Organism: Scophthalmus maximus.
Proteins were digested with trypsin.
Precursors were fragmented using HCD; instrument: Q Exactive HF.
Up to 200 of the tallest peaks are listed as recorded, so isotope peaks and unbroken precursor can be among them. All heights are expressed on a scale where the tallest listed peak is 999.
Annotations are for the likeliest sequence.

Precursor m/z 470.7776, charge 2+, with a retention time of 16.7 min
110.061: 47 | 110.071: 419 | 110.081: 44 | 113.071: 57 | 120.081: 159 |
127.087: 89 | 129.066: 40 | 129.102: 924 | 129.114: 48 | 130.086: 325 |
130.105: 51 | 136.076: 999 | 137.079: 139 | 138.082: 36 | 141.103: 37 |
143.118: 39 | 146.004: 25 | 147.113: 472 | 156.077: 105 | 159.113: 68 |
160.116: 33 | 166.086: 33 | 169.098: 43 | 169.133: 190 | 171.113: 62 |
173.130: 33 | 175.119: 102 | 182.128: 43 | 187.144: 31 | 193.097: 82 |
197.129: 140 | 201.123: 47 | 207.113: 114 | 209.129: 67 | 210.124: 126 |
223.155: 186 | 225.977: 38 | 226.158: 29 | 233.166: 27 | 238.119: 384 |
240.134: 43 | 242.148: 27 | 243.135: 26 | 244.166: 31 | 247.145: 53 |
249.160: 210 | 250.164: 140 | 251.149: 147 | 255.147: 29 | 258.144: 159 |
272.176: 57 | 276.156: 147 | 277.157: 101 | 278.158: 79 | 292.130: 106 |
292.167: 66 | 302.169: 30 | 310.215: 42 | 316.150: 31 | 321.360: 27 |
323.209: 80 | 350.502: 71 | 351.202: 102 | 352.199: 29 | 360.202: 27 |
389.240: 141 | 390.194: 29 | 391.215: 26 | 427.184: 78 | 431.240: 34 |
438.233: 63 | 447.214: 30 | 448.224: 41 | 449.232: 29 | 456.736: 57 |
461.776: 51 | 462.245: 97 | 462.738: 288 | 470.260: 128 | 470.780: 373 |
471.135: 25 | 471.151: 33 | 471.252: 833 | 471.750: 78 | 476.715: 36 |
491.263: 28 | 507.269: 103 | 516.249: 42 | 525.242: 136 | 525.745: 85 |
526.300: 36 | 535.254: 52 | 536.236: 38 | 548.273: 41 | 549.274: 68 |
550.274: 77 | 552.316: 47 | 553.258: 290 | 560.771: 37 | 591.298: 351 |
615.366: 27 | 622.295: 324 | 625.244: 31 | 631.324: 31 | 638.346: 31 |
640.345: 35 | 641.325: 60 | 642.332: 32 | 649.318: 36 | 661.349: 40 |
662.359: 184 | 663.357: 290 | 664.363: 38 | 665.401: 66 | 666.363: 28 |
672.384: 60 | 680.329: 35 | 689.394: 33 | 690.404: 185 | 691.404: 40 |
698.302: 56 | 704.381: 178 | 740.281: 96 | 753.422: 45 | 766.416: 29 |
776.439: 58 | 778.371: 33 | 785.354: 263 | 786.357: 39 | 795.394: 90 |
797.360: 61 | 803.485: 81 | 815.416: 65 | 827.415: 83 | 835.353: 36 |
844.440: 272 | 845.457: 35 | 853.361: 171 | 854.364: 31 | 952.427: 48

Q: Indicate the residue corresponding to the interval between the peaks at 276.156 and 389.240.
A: It works out to 113.084, which fits leucine or isoleucine (L/I) (residue mass 113.084).

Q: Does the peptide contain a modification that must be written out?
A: No, there is none to report.

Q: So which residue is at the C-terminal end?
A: Lysine (K).

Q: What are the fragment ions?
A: 147.113 (y1) | 276.156 (y2) | 389.240 (y3) | 690.404 (y6) | 803.485 (y7) | 251.149 (b2) | 352.199 (b3) | 552.316 (b5) | 665.401 (b6) | 129.102 (y1-H2O) | 130.086 (y1-NH3) | 258.144 (y2-H2O) | 223.155 (a2) | 461.776 (p-H2O^2) | 470.780 (p^2) | 302.169 (int LTS) | 110.071 (imm(H)) | 130.105 (y1-H2O M+1) | 691.404 (y6 M+1)

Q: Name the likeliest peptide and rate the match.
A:
  HLTSLLEK (99%)

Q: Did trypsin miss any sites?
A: There are none.

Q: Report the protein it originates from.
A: Ethanolamine-phosphate phospho-lyase (F2P81_018481, A0A6A4S2D6), residues 935 to 942 (other genes whose proteins hold it: 2).

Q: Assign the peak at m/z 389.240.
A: Peak m/z 389.240 -> y3: the last 3 residues (LEK), charge 1+.